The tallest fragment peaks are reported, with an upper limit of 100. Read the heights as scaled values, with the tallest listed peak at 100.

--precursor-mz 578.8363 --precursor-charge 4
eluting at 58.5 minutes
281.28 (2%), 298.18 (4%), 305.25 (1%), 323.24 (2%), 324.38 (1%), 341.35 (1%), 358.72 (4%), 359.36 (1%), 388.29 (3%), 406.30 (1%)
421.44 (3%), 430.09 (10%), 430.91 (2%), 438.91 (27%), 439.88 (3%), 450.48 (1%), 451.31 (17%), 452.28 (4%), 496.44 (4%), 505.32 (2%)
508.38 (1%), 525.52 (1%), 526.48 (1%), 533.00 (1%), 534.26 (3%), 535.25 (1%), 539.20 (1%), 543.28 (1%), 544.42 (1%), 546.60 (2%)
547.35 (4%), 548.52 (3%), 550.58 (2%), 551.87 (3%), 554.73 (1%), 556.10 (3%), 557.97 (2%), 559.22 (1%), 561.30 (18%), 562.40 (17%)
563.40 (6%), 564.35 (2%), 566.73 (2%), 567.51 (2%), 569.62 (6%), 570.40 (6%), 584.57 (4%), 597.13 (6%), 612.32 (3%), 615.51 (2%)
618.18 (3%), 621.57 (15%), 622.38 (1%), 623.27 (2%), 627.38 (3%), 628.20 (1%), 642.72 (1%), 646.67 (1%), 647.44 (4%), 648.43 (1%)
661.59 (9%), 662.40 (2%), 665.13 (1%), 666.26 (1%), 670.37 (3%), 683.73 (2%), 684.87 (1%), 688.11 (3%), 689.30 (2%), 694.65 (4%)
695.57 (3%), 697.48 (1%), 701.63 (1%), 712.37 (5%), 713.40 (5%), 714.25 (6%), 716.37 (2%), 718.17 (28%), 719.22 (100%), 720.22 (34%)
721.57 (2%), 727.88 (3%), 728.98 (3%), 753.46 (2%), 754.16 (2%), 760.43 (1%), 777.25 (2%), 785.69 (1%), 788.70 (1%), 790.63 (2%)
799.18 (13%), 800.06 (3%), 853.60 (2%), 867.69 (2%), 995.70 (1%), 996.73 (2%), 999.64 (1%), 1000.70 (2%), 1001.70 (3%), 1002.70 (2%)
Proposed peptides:
1. (tmtpro)-TQLLK(tmtpro)EDC(cam)HQK(tmtpro) 0.99
Modified residues: a TMTpro tag on the N-terminus, a TMTpro tag on K5, carbamidomethylation on C8 and a TMTpro tag on K11; Formula: C82[13C]21H173N21[15N]6O29S; Calculated mass: 2311.3140 Da; Error: +0.9 ppm; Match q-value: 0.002
Labelled peaks: y1 = 451.31, y4++ = 438.91, y5++ = 496.44, b2 = 534.26, b3 = 647.44, b6++ = 661.59, b7++ = 719.22, b8++ = 799.18, b10+++ = 621.57, y1 13C = 452.28, b2 13C = 535.25, b3 13C = 648.43

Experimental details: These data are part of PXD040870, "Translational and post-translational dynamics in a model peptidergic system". Biological source: Rattus norvegicus. Experimental condition: strain: Sprague Dawley; material: supraoptic nucleus (neuronal cell bodies); group: treatments mixed within TMT plex: control and 48 h water deprivation; fraction: 13. The peptides result from digestion with trypsin. Instrument: Orbitrap Fusion Lumos; fragmentation: CID. MS2 resolution: low (0.5 m/z tolerance).